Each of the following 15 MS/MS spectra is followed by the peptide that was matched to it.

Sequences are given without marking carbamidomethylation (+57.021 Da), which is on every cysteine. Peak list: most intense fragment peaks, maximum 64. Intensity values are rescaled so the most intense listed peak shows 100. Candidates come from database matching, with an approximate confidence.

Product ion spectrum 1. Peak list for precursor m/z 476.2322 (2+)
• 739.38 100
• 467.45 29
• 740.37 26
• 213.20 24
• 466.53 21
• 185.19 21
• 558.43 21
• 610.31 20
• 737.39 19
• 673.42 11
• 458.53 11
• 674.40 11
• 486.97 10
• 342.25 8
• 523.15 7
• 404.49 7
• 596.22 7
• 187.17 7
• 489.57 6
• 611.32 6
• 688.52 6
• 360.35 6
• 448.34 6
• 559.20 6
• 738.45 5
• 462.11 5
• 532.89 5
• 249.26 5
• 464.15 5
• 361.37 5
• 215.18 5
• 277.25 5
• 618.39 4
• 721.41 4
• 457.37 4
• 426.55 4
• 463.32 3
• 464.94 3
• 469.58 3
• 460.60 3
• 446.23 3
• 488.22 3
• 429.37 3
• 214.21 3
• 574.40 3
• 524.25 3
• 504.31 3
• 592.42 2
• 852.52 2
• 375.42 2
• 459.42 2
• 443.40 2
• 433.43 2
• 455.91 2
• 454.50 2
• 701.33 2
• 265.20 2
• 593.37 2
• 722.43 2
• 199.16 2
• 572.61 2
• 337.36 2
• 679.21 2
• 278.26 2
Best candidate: VIESYGFH 0.99
Molecular formula: C45H62N10O13
Share of listed intensity explained: 49%
Bonds covered: 5 of 7
Neutral mass: 950.450 Da
Matched peaks: 739.38 (y6), 467.45 (precursor-H2O 2+), 740.37 (y6 13C), 213.20 (b2), 185.19 (a2), 610.31 (y5), 342.25 (b3), 611.32 (y5 13C), 360.35 (y3), 721.41 (y6-H2O), 429.37 (b4), 574.40 (b5-H2O), 852.52 (y7), 722.43 (y6-H2O 13C)

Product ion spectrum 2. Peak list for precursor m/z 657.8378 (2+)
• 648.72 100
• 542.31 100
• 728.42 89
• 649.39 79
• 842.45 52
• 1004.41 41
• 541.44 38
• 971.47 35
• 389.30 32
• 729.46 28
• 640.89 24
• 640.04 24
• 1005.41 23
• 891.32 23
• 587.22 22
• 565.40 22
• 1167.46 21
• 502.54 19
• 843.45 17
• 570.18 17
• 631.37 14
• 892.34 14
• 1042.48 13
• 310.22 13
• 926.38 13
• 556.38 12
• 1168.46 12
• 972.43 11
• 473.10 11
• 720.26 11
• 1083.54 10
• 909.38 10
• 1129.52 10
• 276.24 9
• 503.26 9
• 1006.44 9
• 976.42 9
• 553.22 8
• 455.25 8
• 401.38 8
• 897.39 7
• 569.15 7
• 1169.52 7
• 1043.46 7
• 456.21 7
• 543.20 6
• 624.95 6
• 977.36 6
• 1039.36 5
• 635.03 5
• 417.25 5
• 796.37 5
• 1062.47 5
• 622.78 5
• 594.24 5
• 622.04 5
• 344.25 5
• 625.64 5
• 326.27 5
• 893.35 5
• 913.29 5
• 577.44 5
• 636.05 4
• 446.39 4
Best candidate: ANSAENPEILTR 0.99
Molecular formula: C54H91N17O21
Share of listed intensity explained: 49%
Bonds covered: 8 of 11
Neutral mass: 1313.661 Da
Matched peaks: 648.72 (precursor-H2O 2+), 728.42 (y6), 842.45 (y7), 971.47 (y8), 389.30 (y3), 729.46 (y6 13C), 587.22 (b6), 565.40 (y10 2+), 843.45 (y7 13C), 570.18 (b6-NH3), 631.37 (y5), 1042.48 (y9), 926.38 (b9), 556.38 (y10-H2O 2+), 972.43 (y8 13C), 473.10 (b5), 909.38 (b9-NH3), 1129.52 (y10), 276.24 (y2), 455.25 (b5-H2O), 569.15 (b6-H2O), 1043.46 (y9 13C), 1039.36 (b10), 796.37 (b8-NH3), 344.25 (b4), 326.27 (b4-H2O)

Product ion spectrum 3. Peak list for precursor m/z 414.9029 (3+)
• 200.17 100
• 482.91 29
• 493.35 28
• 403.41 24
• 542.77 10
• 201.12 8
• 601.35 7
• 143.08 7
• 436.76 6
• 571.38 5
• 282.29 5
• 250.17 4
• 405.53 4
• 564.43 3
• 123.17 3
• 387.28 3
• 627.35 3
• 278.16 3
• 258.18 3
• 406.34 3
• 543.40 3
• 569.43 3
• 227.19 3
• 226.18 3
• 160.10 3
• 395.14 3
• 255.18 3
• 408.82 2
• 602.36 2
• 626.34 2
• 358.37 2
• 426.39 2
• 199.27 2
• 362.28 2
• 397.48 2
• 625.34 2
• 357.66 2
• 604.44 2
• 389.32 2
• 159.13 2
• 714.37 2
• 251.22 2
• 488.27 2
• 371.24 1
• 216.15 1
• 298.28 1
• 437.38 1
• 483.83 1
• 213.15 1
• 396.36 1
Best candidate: TGVIVGHYLQR 0.99
Molecular formula: C56H91N17O15
Share of listed intensity explained: 18%
Bonds covered: 5 of 10
Neutral mass: 1241.687 Da
Matched peaks: 493.35 (y8 2+), 542.77 (y9 2+), 436.76 (y7 2+), 571.38 (y10 2+), 387.28 (y6 2+), 258.18 (b3)

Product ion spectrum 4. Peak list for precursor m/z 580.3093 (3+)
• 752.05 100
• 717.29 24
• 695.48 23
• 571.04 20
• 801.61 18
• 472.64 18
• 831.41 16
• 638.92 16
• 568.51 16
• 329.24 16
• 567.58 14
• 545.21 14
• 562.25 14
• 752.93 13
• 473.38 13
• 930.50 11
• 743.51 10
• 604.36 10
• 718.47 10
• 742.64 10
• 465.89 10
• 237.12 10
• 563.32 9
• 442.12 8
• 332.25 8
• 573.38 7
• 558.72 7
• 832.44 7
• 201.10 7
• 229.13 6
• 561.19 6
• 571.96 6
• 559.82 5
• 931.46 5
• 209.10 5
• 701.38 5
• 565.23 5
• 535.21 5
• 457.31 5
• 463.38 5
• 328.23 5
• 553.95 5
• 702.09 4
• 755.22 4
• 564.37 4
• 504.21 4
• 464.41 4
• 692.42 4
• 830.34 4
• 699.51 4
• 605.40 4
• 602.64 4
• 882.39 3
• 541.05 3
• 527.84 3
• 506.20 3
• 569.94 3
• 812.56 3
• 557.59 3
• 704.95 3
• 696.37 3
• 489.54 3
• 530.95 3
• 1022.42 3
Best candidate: HVLISEDNNLFKPGR 0.90
Molecular formula: C77H123N23O23
Share of listed intensity explained: 52%
Bonds covered: 11 of 14
Neutral mass: 1737.906 Da
Matched peaks: 752.05 (y13 2+), 717.29 (y6), 695.48 (y12 2+), 801.61 (y14 2+), 831.41 (y7), 638.92 (y11 2+), 568.51 (b10 2+), 329.24 (y3), 473.38 (y8 2+), 604.36 (y5), 718.47 (y6 13C), 237.12 (b2), 332.25 (b3-H2O), 832.44 (y7 13C), 209.10 (a2), 457.31 (y4), 463.38 (b4), 605.40 (y5 13C), 530.95 (y9 2+), 1022.42 (b9)

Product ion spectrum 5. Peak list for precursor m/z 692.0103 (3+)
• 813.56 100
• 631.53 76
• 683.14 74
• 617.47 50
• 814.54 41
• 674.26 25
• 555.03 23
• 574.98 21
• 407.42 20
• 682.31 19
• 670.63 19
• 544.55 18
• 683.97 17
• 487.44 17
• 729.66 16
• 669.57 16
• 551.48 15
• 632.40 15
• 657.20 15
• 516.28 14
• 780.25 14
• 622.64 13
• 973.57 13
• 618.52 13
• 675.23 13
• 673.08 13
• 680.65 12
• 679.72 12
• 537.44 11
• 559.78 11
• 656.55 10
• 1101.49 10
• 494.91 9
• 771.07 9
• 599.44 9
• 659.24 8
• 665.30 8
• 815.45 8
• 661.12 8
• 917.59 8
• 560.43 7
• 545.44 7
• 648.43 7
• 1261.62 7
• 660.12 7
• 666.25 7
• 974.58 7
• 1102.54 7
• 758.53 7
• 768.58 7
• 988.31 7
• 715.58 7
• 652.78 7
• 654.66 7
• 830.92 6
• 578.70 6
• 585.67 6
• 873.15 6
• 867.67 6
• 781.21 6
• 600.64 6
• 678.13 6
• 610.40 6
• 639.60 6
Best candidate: YLHQLGEM(ox)ICPVTGQGVR 0.90
Molecular formula: C89H144N26O27S2
Share of listed intensity explained: 51%
Bonds covered: 8 of 17
Neutral mass: 2073.009 Da
Matched peaks: 813.56 (y8), 631.53 (b10 2+), 617.47 (y6 or y11 2+), 814.54 (y8 13C), 407.42 (y8 2+), 682.31 (y12 2+), 487.44 (y9 2+), 729.66 (b12 2+), 551.48 (b9 2+), 516.28 (y5), 780.25 (b13 2+), 622.64 (b10-H2O 2+), 973.57 (y9), 673.08 (y12-H2O 2+), 679.72 (b11 2+), 1101.49 (b9), 494.91 (b8 2+), 771.07 (b13-H2O 2+), 599.44 (y6-H2O), 1261.62 (b10), 974.58 (y9 13C), 1102.54 (b9 13C), 830.92 (y15 2+)

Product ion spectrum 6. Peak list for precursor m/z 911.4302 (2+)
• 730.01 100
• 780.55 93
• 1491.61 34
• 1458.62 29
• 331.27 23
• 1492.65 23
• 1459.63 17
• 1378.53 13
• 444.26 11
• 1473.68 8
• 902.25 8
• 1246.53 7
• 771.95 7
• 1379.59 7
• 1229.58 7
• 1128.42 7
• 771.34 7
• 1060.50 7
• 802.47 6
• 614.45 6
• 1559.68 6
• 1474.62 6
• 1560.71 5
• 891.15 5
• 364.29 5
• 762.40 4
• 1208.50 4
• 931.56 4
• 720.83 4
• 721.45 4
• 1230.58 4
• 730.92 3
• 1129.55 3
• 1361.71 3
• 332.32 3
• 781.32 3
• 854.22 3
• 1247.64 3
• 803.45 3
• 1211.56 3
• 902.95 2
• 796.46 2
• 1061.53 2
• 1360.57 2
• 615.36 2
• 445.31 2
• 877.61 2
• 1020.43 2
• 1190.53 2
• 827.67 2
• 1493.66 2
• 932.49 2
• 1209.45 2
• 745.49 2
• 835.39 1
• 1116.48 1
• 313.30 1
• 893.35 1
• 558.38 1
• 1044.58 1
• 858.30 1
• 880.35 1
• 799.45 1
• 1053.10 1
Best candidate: YVTPDGEEEGMGIIPSK 0.99
Molecular formula: C79H124N18O29S
Share of listed intensity explained: 85%
Bonds covered: 11 of 16
Neutral mass: 1820.846 Da
Matched peaks: 730.01 (y14 2+), 780.55 (y15 2+), 1491.61 (b14), 1458.62 (y14), 331.27 (y3), 1492.65 (b14 13C), 1459.63 (y14 13C), 1378.53 (b13), 444.26 (y4), 1473.68 (b14-H2O), 902.25 (precursor-H2O 2+), 1246.53 (y12), 1379.59 (b13 13C), 1229.58 (y12-NH3), 771.34 (y15-H2O 2+), 1060.50 (y10), 802.47 (y8), 614.45 (y6), 1559.68 (y15), 364.29 (b3), 762.40 (b7), 1208.50 (b11), 931.56 (y9), 720.83 (y14-H2O 2+), 1230.58 (y12-NH3 13C), 1361.71 (y13), 1247.64 (y12 13C), 803.45 (y8 13C), 1061.53 (y10 13C), 1360.57 (b13-H2O), 445.31 (y4 13C), 1020.43 (b9), 932.49 (y9 13C), 1209.45 (b11 13C), 745.49 (y7)

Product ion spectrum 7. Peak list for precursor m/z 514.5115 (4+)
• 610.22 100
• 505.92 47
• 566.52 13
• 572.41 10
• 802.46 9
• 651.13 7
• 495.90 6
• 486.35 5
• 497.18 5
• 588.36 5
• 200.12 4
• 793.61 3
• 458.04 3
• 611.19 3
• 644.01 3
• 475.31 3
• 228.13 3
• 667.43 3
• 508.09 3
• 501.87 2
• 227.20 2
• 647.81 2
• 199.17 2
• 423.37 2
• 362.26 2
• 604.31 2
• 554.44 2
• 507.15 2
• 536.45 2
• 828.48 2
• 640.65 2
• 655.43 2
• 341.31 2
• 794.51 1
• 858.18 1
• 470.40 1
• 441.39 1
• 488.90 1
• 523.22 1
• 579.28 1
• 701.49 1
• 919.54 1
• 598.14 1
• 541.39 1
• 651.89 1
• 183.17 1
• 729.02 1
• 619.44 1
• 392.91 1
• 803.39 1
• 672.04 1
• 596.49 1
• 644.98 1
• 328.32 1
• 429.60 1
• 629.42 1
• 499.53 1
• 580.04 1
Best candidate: NLIEEGLELEHEGKETSK 0.99
Molecular formula: C87H143N23O34
Share of listed intensity explained: 66%
Bonds covered: 7 of 17
Neutral mass: 2054.017 Da
Matched peaks: 610.22 (y16 3+), 505.92 (b9 2+), 566.52 (y15-H2O 3+), 572.41 (y15 3+), 486.35 (y13 3+), 200.12 (a2), 793.61 (y14 2+), 644.01 (y11 2+), 228.13 (b2), 647.81 (y17 3+)

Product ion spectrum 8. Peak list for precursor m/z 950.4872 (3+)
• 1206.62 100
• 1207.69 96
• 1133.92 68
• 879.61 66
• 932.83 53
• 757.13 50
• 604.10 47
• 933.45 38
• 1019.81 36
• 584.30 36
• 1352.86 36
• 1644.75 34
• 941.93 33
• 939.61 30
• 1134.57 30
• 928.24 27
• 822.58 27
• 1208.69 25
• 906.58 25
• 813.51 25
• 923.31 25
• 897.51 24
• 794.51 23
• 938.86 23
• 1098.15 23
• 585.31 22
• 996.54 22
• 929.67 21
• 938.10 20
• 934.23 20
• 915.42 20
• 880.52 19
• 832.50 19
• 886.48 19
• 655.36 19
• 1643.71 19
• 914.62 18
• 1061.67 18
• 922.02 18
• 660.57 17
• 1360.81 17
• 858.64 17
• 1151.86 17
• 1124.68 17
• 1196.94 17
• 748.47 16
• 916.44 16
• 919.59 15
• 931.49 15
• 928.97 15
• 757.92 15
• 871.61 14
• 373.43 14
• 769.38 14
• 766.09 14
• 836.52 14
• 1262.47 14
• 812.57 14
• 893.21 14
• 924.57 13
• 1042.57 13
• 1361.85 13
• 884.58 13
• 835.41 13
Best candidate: SLLSM(ox)YTPSQASTFLPIVQNAPNPEK 0.90
Molecular formula: C127H201N31O41S
Share of listed intensity explained: 43%
Bonds covered: 8 of 25
Neutral mass: 2848.440 Da
Matched peaks: 1206.62 (y11), 1207.69 (y11 13C), 1133.92 (b21 2+), 757.13 (b14-H2O 2+), 604.10 (y11 2+), 1019.81 (y19 2+), 584.30 (y5), 822.58 (b15 2+), 813.51 (b15-H2O 2+), 897.51 (y8), 794.51 (b7-H2O), 1098.15 (b20 2+), 996.54 (y9 or b9), 655.36 (y6), 1643.71 (b15), 660.57 (y12 2+), 1151.86 (y21 2+), 1124.68 (b10 or b21-H2O 2+), 769.38 (y7), 766.09 (b14 2+), 812.57 (b7)

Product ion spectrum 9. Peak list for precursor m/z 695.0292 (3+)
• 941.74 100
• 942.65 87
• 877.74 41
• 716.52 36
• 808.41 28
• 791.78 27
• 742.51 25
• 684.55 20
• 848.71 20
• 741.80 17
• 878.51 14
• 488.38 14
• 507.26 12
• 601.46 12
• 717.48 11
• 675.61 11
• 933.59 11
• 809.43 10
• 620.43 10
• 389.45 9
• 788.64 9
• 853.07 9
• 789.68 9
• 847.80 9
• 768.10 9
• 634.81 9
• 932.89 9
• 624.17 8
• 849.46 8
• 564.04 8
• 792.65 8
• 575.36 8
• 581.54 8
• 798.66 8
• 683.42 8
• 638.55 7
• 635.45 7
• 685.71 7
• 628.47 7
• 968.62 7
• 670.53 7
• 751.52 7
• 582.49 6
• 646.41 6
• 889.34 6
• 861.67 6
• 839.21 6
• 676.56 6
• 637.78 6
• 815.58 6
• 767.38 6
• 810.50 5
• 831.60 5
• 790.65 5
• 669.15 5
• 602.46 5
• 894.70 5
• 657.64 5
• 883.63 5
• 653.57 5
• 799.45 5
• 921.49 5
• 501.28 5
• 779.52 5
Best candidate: SIEGYKTPYNDVDLVTIR 0.99
Molecular formula: C93H147N23O31
Share of listed intensity explained: 37%
Bonds covered: 8 of 17
Neutral mass: 2082.066 Da
Matched peaks: 941.74 (y16 2+), 877.74 (y15 2+), 716.52 (y6), 684.55 (b12 2+), 741.80 (b13 2+), 488.38 (y4), 601.46 (y5), 717.48 (y6 13C), 675.61 (b12-H2O 2+), 389.45 (y3), 634.81 (b11 2+), 815.58 (y7), 602.46 (y5 13C), 779.52 (b7)

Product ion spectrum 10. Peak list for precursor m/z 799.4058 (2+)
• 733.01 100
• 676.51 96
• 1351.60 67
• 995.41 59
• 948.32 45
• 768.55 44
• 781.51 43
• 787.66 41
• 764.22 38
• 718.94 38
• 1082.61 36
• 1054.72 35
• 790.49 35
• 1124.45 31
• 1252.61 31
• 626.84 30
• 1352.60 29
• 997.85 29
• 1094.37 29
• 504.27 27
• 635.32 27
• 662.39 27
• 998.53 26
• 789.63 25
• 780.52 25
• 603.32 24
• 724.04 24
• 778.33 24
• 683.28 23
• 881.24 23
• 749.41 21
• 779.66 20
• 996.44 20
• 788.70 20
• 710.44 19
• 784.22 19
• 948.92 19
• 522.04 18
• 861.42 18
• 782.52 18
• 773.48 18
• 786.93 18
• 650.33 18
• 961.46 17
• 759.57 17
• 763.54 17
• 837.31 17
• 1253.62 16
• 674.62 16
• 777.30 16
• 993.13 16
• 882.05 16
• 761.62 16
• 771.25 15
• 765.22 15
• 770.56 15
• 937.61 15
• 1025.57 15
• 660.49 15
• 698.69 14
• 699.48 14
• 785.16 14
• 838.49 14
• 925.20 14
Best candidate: YLQVVGDDAYKVLD 0.95
Molecular formula: C73H112N16O24
Share of listed intensity explained: 36%
Bonds covered: 7 of 13
Neutral mass: 1596.797 Da
Matched peaks: 733.01 (b13 2+), 676.51 (b12 2+), 1351.60 (b12), 995.41 (y9), 790.49 (precursor-H2O 2+), 1124.45 (b10), 1252.61 (b11), 626.84 (b11 2+), 1352.60 (b12 13C), 1094.37 (y10), 504.27 (b4), 603.32 (b5), 996.44 (y9 13C), 961.46 (b9), 1253.62 (b11 13C)

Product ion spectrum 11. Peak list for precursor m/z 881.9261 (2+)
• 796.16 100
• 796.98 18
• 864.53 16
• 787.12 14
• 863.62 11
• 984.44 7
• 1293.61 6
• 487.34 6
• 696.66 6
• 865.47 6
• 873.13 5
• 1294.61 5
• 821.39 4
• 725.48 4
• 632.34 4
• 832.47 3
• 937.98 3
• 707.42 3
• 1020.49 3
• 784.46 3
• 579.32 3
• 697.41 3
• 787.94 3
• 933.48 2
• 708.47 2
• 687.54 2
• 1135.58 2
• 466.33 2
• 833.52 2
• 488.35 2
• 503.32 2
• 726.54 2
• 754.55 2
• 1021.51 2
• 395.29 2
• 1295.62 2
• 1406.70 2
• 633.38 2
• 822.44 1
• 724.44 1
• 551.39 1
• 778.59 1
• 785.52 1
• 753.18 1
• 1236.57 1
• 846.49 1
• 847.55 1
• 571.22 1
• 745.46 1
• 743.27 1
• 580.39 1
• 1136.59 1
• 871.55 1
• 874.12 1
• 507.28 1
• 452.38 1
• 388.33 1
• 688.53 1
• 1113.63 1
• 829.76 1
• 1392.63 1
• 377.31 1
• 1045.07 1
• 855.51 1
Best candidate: TAPSLGTDSTSIEDVNR 0.99
Molecular formula: C71H119N21O31
Share of listed intensity explained: 53%
Bonds covered: 7 of 16
Neutral mass: 1761.838 Da
Matched peaks: 796.16 (y15 2+), 787.12 (y15-H2O 2+), 1293.61 (y12), 873.13 (precursor-H2O 2+), 1294.61 (y12 13C), 725.48 (b8-H2O), 632.34 (y5), 832.47 (y7), 1020.49 (y9), 933.48 (y8), 1135.58 (y10), 833.52 (y7 13C), 726.54 (b8-H2O 13C), 1021.51 (y9 13C), 633.38 (y5 13C), 1136.59 (y10 13C)

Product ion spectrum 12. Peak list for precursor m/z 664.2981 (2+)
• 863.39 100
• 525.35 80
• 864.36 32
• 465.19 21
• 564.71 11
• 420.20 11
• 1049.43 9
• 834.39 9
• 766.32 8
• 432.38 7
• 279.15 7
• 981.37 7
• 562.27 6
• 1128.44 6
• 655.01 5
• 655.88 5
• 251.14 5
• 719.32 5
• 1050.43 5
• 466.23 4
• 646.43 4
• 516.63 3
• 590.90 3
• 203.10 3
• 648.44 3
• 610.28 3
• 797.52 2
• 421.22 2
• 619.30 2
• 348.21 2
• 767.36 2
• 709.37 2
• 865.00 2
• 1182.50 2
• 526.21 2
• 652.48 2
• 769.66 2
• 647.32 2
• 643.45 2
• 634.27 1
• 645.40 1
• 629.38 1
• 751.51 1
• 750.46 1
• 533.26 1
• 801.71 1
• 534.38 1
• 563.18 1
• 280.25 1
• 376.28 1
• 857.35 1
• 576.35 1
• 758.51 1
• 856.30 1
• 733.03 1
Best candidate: FMWPGFGENSR 0.99
Molecular formula: C61H82N16O16S
Share of listed intensity explained: 70%
Bonds covered: 4 of 10
Neutral mass: 1326.582 Da
Matched peaks: 863.39 (y8), 525.35 (y9 2+), 864.36 (y8 13C), 465.19 (b3), 1049.43 (y9), 766.32 (y7 or b6), 432.38 (y8 2+), 279.15 (b2), 251.14 (a2), 1050.43 (y9 13C), 466.23 (b3 13C), 590.90 (y10 2+), 619.30 (b5)

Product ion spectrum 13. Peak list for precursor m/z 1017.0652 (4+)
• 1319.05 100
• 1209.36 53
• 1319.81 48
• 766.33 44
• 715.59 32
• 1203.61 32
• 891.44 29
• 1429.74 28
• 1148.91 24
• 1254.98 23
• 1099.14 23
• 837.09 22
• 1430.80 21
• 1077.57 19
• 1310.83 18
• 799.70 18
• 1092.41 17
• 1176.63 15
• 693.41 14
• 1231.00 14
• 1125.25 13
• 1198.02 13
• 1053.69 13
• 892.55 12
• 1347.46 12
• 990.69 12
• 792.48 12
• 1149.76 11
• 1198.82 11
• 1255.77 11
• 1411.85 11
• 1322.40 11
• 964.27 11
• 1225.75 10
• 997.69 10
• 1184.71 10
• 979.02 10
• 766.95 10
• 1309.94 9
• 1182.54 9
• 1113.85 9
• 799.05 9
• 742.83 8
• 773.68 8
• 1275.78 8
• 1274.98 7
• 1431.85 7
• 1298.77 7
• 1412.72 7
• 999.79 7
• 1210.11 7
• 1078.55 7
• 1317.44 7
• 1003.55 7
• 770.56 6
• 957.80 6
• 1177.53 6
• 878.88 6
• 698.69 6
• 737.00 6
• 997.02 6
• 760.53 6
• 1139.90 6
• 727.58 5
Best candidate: QVNVPTINGVFGILPQHVPTLAVLQPGVVSVVVNDSETK 0.90
Molecular formula: C184H302N48O55
Share of listed intensity explained: 43%
Bonds covered: 11 of 38
Neutral mass: 4064.232 Da
Matched peaks: 1319.05 (b25 2+), 1209.36 (y35 3+), 715.59 (y14 2+), 891.44 (y8), 1429.74 (y14), 1148.91 (b22 2+), 1254.98 (b24 2+), 1430.80 (y14 13C), 1077.57 (y10), 1176.63 (y11), 693.41 (y6), 892.55 (y8 13C), 792.48 (y7), 1309.94 (b25-H2O 2+), 1275.78 (y12), 1078.55 (y10 13C), 957.80 (b18 2+), 1177.53 (y11 13C), 997.02 (b19-H2O 2+)

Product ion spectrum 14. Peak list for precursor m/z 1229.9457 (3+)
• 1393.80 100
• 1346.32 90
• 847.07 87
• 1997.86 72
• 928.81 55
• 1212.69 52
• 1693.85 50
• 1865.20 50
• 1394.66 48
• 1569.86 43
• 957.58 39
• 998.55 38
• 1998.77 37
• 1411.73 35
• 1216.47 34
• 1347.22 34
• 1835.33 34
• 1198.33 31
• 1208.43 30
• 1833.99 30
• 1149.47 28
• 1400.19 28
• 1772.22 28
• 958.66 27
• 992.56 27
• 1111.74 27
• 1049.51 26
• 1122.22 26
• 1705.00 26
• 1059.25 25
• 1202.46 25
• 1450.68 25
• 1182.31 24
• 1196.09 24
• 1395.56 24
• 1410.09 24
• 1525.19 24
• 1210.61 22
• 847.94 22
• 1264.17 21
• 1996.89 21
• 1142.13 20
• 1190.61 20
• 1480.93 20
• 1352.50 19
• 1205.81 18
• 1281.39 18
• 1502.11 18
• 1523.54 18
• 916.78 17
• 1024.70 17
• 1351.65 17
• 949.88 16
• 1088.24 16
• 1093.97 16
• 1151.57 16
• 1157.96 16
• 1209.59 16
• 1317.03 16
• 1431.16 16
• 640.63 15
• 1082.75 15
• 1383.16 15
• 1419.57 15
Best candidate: AVDWWALGVLVYEMAAGYPPFFADQPIQIYEK 0.90
Molecular formula: C179H251N37O46S
Share of listed intensity explained: 18%
Bonds covered: 8 of 31
Neutral mass: 3686.815 Da
Matched peaks: 847.07 (y14 2+), 928.81 (y15 2+), 998.55 (b9 or b18 2+), 992.56 (y17 2+), 1111.74 (b10), 1705.00 (b15), 1210.61 (b11), 916.78 (b17 2+), 1351.65 (y11), 1093.97 (y19 2+), 1157.96 (y20 2+)

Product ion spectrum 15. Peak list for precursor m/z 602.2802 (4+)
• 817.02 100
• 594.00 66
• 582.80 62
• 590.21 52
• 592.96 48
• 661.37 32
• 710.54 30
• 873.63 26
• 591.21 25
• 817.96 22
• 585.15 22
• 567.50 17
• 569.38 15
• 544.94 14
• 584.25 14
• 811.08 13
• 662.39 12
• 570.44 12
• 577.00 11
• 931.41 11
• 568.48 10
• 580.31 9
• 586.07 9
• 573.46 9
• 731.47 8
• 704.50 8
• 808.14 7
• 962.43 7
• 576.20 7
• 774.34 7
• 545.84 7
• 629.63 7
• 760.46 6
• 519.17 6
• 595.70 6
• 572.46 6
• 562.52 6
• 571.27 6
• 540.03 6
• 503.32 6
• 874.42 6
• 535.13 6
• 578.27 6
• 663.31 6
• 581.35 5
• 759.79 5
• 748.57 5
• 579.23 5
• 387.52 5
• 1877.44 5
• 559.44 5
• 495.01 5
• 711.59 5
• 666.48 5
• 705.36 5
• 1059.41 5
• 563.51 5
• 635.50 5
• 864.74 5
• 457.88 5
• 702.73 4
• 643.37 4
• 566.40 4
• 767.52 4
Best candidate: DGTKRDEQTEEDGGNLASVEQK 0.90
Molecular formula: C95H156N30O43
Share of listed intensity explained: 42%
Bonds covered: 8 of 21
Neutral mass: 2405.092 Da
Matched peaks: 817.02 (b15 2+), 582.80 (b16 3+), 590.21 (y5), 661.37 (y6), 873.63 (b16 2+), 591.21 (y5 13C), 544.94 (b15 3+), 662.39 (y6 13C), 573.46 (y5-NH3), 731.47 (b13 2+), 503.32 (y4), 759.79 (b14 2+), 559.44 (y11 2+), 702.73 (b12 2+), 643.37 (y6-H2O)

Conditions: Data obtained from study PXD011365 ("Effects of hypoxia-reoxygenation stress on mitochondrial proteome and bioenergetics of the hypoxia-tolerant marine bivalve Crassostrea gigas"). The sample comes from Magallana gigas. Experimental condition: material: gill mitochondria; extract: phosphoprotein-enriched mitochondrial proteins. Digestion of the proteins employed trypsin. Expect fragment mass errors of up to 0.5 m/z.